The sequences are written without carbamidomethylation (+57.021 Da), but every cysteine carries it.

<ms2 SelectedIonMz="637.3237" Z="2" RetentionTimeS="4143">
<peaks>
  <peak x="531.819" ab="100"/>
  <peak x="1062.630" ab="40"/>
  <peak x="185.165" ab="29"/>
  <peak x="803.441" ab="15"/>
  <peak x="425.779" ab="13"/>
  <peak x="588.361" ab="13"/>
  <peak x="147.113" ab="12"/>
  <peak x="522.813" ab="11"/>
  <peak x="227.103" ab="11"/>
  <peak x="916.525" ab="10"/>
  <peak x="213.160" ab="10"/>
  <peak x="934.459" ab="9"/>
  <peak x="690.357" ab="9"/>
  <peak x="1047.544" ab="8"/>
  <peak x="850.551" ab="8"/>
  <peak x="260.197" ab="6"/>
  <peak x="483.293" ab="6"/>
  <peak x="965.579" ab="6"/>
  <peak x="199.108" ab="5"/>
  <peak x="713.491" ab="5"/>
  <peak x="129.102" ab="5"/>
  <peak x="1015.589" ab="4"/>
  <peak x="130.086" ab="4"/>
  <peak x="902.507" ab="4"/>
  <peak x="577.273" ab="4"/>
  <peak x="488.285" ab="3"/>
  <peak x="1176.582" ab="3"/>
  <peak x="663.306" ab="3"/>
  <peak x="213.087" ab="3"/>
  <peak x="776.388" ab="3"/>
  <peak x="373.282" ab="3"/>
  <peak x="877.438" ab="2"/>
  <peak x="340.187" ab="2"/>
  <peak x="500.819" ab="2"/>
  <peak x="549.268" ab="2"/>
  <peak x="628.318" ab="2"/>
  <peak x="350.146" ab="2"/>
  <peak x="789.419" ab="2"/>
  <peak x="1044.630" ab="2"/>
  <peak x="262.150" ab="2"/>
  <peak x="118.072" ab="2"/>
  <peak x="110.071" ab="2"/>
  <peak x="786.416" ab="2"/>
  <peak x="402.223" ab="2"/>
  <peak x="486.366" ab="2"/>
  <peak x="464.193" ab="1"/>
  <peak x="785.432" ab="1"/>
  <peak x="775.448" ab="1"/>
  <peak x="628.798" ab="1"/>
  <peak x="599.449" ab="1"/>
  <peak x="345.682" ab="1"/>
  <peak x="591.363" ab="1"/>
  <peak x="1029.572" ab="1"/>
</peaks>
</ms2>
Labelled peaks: 262.15 y2+ +SR; 549.27 y5+ +SAE; 663.31 y6+ +N; 776.39 y7+ +L; 877.44 y8+ +T; 934.46 y9+ +G; 1047.54 y10+ +L; 1176.58 y11+ +E; 227.10 b2+ +PE; 340.19 b3+ +L; 199.11 a2+; 628.32 parent-H2O++
Best hit: PELGTLNSAESR - 90%
Mods: none | Intensity explained: 13% | Backbone bonds with an ion: 8 of 11 | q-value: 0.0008 | Observed mass: 1272.633 Da | Specificity: one end was not made by the enzyme | Order not fixed by the main ion series: S8-E10, S11-R12

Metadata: enzyme=trypsin. Acquisition: HCD on Orbitrap Exploris 480.